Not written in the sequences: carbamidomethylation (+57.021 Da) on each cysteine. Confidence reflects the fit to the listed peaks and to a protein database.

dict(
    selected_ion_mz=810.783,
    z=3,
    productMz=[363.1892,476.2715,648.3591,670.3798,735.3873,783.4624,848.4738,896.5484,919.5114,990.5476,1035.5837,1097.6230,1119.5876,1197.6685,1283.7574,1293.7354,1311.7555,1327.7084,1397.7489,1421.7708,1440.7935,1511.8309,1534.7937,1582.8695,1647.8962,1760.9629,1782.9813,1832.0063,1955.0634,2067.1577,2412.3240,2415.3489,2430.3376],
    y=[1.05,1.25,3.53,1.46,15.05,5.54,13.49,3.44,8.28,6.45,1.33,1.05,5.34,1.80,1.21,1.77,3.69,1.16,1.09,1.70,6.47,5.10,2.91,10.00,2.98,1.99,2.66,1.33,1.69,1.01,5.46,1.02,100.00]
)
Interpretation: LKDLEALLNSK[+86.0368]EAALSTALSEK
How sure: probable, 90%
Could also be: none
PTMs: hydroxyisobutyrylation on K11; Molecular formula: C106H184N26O38; Cleavages seen: 13 of 21; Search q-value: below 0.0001; From protein: Prelamin-A/C (Lmna, P48678); Measured neutral mass: 2429.327 Da
Peak labels:
363.1892,y3
476.2715,y4
648.3591,y6
670.3798,b6
735.3873,y7
783.4624,b7
848.4738,y8
896.5484,b8
919.5114,y9
990.5476,y10
1097.6230,b10
1119.5876,y11
1283.7574,a11
1293.7354,b11-H2O
1311.7555,b11
1440.7935,b12
1511.8309,b13
1534.7937,y14
1582.8695,b14
1647.8962,y15
1760.9629,y16
1782.9813,b16
1832.0063,y17
1955.0634,b18
2430.3376,parent

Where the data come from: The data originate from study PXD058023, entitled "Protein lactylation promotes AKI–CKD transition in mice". Sample origin: Mus musculus. The study asks whether protein lactylation drives the transition from acute kidney injury to chronic kidney disease in mice. Severe and moderate ischemic AKI models (35 or 25 min bilateral renal ischemia) were compared, and the lactylome of kidney tissue was profiled over time after injury. The sample: material: kidney. The protein sample was treated with trypsin for digestion. Instrument | timsTOF Pro. The peak lists were processed by MaxQuant, which moves fragments of known charge to their 1+ m/z.